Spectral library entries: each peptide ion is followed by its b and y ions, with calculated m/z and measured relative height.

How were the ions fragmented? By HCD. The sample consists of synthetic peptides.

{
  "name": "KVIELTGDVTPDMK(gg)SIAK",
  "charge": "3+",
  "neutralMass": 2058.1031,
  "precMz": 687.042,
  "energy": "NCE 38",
  "mz": [147.113, 218.150, 228.171, 331.234, 341.255, 418.266, 470.297, 502.266, 583.381, 660.404, 684.429, 741.451, 791.444, 856.477, 906.471, 955.546, 1003.524, 1056.594, 1104.572],
  "intensity": [23.0, 26.0, 7.0, 7.0, 18.0, 30.0, 17.0, 41.0, 31.0, 22.0, 12.0, 6.0, 36.0, 100.0, 35.0, 21.0, 94.0, 6.0, 9.0],
  "annotation": ["y1", "y2", "b2", "y3", "b3", "y4", "b4", "y8²⁺", "b5", "y5", "b6", "b7", "y6", "b8", "y7", "b9", "y8", "b10", "y9"]
}

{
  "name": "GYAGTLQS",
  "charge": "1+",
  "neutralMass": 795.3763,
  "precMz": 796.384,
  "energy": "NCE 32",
  "mz": [221.092, 234.108, 292.129, 347.193, 349.151, 450.198, 563.282, 576.299],
  "intensity": [47.3, 100.0, 58.2, 34.5, 36.4, 54.5, 27.3, 12.7],
  "annotation": ["b2", "y2", "b3", "y3", "b4", "b5", "b6", "y6"]
}

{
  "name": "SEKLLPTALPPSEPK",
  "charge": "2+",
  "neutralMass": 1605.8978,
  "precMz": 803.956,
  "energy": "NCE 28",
  "mz": [147.113, 217.082, 244.166, 345.177, 458.261, 518.787, 557.293, 571.345, 654.346, 695.919, 767.430, 838.467, 840.483, 939.515, 953.567, 1036.567, 1149.651, 1262.735, 1363.747],
  "intensity": [2.1, 2.1, 14.7, 11.6, 50.5, 2.1, 3.2, 56.8, 58.9, 6.3, 7.4, 3.2, 3.2, 3.2, 8.4, 100.0, 18.9, 7.4, 4.2],
  "annotation": ["y1", "b2", "y2", "b3", "b4", "y10²⁺", "y5", "b5", "y6", "y13²⁺", "y7", "y8", "b8", "y9", "b9", "y10", "y11", "y12", "b13"]
}

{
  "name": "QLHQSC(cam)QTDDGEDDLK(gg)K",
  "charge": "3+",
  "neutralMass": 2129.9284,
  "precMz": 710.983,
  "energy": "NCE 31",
  "mz": [147.113, 242.150, 297.653, 377.669, 379.209, 389.251, 431.219, 441.698, 459.730, 492.222, 502.335, 507.267, 517.243, 549.735, 574.757, 594.299, 607.249, 617.362, 625.281, 635.759, 700.281, 732.389, 754.330, 812.841, 861.431, 876.871, 882.389, 918.453, 945.400, 983.436, 1033.480, 1098.463, 1148.507, 1213.490, 1249.554],
  "intensity": [30.0, 8.0, 13.0, 21.0, 28.0, 59.0, 5.0, 25.0, 13.0, 14.0, 37.0, 15.0, 10.0, 8.0, 12.0, 26.0, 10.0, 41.0, 15.0, 7.0, 4.0, 100.0, 41.0, 4.0, 32.0, 3.0, 29.0, 90.0, 14.0, 6.0, 69.0, 7.0, 69.0, 6.0, 30.0],
  "annotation": ["y1", "b2", "b5²⁺", "b6²⁺", "b3", "y2", "y6²⁺", "b7²⁺", "y7²⁺", "b8²⁺", "y3", "b4", "y8²⁺", "b9²⁺", "y9²⁺", "b5", "b10²⁺", "y4", "y10²⁺", "b11²⁺", "b12²⁺", "y5", "b6", "y13²⁺", "y6", "y14²⁺", "b7", "y7", "y15²⁺", "b8", "y8", "b9", "y9", "b10", "y10"]
}